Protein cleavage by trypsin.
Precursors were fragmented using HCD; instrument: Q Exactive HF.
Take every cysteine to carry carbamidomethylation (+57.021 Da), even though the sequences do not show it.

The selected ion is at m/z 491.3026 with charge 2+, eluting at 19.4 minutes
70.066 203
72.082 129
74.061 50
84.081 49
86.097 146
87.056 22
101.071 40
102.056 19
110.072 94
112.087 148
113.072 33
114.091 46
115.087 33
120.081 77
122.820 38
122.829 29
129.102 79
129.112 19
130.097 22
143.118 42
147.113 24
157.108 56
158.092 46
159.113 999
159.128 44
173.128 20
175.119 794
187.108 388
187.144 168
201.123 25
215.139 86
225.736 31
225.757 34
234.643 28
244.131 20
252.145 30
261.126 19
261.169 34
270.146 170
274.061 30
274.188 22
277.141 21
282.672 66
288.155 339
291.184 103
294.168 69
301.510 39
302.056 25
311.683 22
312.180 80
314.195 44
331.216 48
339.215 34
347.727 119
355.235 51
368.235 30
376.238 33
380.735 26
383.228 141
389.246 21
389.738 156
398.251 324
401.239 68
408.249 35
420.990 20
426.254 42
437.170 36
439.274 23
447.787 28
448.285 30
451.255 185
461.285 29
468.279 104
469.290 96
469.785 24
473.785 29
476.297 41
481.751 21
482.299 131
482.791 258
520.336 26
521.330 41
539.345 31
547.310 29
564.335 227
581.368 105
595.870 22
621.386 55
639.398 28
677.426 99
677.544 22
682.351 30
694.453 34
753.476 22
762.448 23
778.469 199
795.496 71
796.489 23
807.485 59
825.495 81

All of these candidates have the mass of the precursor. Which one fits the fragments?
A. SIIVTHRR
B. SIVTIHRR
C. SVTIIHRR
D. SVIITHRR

Choice C, SVTIIHRR. b and y ions matched in the spectrum: 6 for A, 9 for B, 14 for C and 8 for D.

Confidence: 99%
What each peak is: a2 (159.113), y1 (175.119), b2 (187.108), b3 (288.155), y6^2+ (398.251), p-17^2+ (482.791), y4-17 (564.335), y6-17 (778.469), y3-17 (451.255), b3-18 (270.146), int(TI-28) (187.144), y6-17^2+ (389.738), imm(R-17) (112.087), imm(L/I) (86.097), b4-18 (383.228), p-18^2+ (482.299), imm(V) (72.082), y5^2+ (347.727), y4 (581.368), y3 (468.279), y4^2+ (291.184), y5-17 (677.426), imm(H) (110.072), int(TI) (215.139), y6 (795.496), int(HR) (294.168), b4 (401.239), y4-17^2+ (282.672), b7 (807.485), y1-18 (157.108), imm(T) (74.061), y2 (331.216), y1-17 (158.092), y2-17 (314.195), y5-17^2+ (339.215), y5 (694.453), y7^2+ isotope (448.285), y7^2+ (447.787), int(IIHR) (520.336), int(VT) (201.123), y7-17^2+ (439.274), y6-18^2+ (389.246), int(VT-28) (173.128), imm(R) (129.112)